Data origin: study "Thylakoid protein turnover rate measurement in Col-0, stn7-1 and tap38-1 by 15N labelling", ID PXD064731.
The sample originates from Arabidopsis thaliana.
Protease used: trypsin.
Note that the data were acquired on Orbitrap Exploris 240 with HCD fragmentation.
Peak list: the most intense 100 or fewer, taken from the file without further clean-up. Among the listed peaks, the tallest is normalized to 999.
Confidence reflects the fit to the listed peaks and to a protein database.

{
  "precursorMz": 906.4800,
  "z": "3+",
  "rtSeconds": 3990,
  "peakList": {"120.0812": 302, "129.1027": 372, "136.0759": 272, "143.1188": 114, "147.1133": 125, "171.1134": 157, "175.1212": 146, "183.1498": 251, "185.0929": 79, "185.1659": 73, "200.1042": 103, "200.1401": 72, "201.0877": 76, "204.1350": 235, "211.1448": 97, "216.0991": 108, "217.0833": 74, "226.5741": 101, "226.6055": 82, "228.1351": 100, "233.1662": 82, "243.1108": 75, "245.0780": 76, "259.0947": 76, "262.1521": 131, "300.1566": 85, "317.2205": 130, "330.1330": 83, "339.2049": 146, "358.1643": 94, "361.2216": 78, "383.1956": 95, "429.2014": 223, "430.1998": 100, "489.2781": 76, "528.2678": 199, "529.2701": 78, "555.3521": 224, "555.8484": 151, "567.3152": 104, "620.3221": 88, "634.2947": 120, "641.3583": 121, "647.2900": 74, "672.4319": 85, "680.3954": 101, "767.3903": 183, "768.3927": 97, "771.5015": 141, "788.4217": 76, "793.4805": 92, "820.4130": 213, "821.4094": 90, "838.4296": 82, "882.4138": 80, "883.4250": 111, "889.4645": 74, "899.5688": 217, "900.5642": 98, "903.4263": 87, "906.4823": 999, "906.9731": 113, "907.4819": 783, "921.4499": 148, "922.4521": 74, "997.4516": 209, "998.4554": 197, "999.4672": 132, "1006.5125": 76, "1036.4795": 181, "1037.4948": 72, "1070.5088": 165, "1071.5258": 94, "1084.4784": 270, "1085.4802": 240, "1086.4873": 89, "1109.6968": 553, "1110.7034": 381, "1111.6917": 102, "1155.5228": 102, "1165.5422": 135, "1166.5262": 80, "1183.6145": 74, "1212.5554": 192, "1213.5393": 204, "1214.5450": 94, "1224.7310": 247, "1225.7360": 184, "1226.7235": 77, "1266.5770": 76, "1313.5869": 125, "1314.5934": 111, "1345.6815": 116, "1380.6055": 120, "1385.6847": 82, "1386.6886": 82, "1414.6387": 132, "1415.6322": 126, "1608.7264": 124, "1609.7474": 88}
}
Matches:
#1 KTSTTDSVTDETNLDPIQVELLLGK (confidence 99%)
Formula: C116H197N29O45
Theoretical neutral mass: 2716.4018 Da
Error: +6.0 ppm
Share of listed intensity explained: 39%
Backbone bonds with an ion: 15 of 24
Precursor neutral mass: 2716.418 Da
Labelled peaks: 129.1027 (y1-H2O), 147.1133 (y1), 204.1350 (y2), 300.1566 (b3-NH3), 317.2205 (y3), 339.2049 (PIQ internal), 555.3521 (y10++), 555.8484 (y10++ iso1), 567.3152 (PIQVE internal), 634.2947 (b6), 672.4319 (y6), 680.3954 (PIQVEL internal), 771.5015 (y7), 820.4130 (b8), 821.4094 (b8 iso1), 899.5688 (y8), 900.5642 (y8 iso1), 906.4823 (precursor+++), 921.4499 (b9), 922.4521 (b9 iso1), 1036.4795 (b10), 1109.6968 (y10), 1110.7034 (y10 iso1), 1165.5422 (b11), 1224.7310 (y11), 1225.7360 (y11 iso1), 1266.5770 (b12), 1380.6055 (b13), 1608.7264 (b15)
Probably co-isolated: VAEEVIFGDENVTTGASNDFMQVSR/3 at m/z 905.75, with 171.1134 (b2), 175.1212 (y1), 262.1521 (y2), 361.2216 (y3), 429.2014 (b4), 489.2781 (y4), 528.2678 (b5), 620.3221 (y5), 767.3903 (y6), 788.4217 (b7), 882.4138 (y7)